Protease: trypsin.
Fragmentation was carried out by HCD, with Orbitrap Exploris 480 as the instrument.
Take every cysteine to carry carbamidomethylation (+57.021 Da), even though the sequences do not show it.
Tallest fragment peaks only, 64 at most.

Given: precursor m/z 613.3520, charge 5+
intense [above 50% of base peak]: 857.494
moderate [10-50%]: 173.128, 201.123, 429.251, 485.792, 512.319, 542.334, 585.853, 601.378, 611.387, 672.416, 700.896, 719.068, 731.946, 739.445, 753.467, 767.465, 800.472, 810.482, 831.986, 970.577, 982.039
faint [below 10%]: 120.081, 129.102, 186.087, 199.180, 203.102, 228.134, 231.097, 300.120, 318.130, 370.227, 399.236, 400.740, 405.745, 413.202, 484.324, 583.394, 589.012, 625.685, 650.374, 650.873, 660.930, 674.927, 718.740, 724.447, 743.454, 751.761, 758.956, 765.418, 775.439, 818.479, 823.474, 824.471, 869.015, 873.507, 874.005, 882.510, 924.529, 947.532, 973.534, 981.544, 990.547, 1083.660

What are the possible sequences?
ERLIVQAVGRILNAETESIIGGAANIRAK
Est. probability: 99%

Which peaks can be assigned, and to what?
{"857.49": "y9", "512.32": "b4", "485.79": "y10++", "970.58": "y10", "429.25": "y9++", "611.39": "b5", "731.95": "b13++", "831.99": "b15++", "767.47": "b14++", "585.85": "y12++", "800.47": "y8", "700.90": "y14++", "739.45": "b6", "982.04": "b18-NH3++", "810.48": "b7", "672.42": "y6", "601.38": "y5", "201.12": "y2-NH3", "542.33": "y11++", "231.10": "ET internal", "650.87": "y13++ iso1", "650.37": "y13++", "775.44": "y23+++", "674.93": "b12++", "400.74": "y8++", "981.54": "b18-H2O++", "874.01": "b16-H2O++ iso1", "300.12": "TES-H2O internal", "129.10": "y1-H2O", "405.75": "b7++", "399.24": "b3", "743.45": "y7", "484.32": "a4", "718.74": "y21+++", "318.13": "TES internal", "583.39": "a5", "882.51": "b16++", "751.76": "y22+++", "370.23": "b6++", "873.51": "b16-H2O++", "990.55": "b18++", "228.13": "VQ internal", "823.47": "b15-NH3++", "765.42": "y15++", "1083.66": "y11", "186.09": "NA internal", "203.10": "ET-CO internal", "758.96": "b14-NH3++"}

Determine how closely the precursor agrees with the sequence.
The theoretical value, m/z 613.3545, yields a relative error of -4.0 ppm.

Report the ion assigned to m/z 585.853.
m/z 585.853 represents y12++, namely the last 12 residues (SIIGGAANIRAK), charge 2+.

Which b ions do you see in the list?
b3, b4, b5, b6, b7, b12, b13, b14, b15, b16 and b18.

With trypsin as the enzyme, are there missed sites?
Yes: after R2, R10 and R27 (3 in all).